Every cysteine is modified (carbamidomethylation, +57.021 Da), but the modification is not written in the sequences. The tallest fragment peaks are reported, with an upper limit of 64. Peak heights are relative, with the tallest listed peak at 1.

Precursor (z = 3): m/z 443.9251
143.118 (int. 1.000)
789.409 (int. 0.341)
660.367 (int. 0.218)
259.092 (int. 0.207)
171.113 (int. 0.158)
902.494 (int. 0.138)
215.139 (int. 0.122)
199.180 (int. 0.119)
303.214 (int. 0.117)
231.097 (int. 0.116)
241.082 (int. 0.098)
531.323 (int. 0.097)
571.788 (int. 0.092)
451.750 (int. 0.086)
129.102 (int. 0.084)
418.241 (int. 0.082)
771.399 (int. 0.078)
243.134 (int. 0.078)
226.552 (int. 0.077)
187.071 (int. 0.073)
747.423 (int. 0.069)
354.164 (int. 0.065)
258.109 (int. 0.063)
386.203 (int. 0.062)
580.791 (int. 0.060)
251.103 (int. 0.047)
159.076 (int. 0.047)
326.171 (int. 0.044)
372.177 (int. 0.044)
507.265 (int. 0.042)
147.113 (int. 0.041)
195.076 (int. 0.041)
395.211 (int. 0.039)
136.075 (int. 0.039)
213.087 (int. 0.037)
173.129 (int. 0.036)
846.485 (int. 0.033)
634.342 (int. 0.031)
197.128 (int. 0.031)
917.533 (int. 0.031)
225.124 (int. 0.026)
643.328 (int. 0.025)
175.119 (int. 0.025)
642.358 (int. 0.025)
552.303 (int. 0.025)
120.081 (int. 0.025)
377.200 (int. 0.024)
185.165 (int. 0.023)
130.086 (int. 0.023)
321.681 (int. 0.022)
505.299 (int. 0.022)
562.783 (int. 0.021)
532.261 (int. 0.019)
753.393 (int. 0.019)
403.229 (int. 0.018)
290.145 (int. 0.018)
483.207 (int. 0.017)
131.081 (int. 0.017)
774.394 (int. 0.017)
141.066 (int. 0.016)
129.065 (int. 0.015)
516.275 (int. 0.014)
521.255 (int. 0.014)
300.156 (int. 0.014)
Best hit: LIGEAVLEKTEK
Reliability: good, 90%
Modified residues: none; Formula: C59H104N14O20; Calculated mass: 1328.7551 Da; Explained intensity: 11%; From protein: tRNA (guanine-N(1)-)-methyltransferase C-terminal domain-containing protein (Ferpe_0926, H9UBZ4); Location: 183-194; Protein's organism: Fervidobacterium pennivorans; Measured neutral mass: 1328.753 Da
Identified fragments: 199.18: a(2) | 129.10: y(1)-H2O | 747.42: y(6) | 147.11: y(1) | 846.49: y(7) | 634.34: y(5) | 917.53: y(8) | 552.30: y(10)++ | 377.20: y(3) | 130.09: y(1)-NH3 | 505.30: y(4)

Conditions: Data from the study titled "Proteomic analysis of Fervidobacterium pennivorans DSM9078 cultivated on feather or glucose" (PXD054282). Sample from Fervidobacterium pennivorans DSM 9078. Sample details: strain: DSM 9078; genome: CP003260. Digestion of the proteins employed trypsin. The peptides were measured on Orbitrap Exploris 480.